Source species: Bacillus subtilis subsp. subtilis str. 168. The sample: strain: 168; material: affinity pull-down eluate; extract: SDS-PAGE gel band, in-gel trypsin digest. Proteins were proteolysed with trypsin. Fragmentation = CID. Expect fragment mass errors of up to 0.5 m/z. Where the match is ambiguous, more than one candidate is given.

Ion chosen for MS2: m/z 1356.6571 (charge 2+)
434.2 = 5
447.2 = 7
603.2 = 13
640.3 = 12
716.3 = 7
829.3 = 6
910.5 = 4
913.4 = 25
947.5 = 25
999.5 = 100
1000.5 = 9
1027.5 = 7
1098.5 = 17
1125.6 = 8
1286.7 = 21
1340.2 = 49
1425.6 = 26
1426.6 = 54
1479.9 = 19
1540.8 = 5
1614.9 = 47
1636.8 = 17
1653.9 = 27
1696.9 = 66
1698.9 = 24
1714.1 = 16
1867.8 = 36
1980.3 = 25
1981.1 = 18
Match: QAGYEAIIVNNNPETVSTDFSISDK (prob. 60%)
Neutral mass: 2711.300 Da
Marked peaks: y9+ = 999.5, b16-NH3+ = 1696.9, b15+ = 1614.9, y15+ = 1653.9, y13+ = 1425.6, y18+ = 1980.3, y15-NH3+ = 1636.8, y10+ = 1098.5, b16+ = 1714.1, b6-NH3+ = 603.2, y9+ M+1 = 1000.5, b7-NH3+ = 716.3, b8-NH3+ = 829.3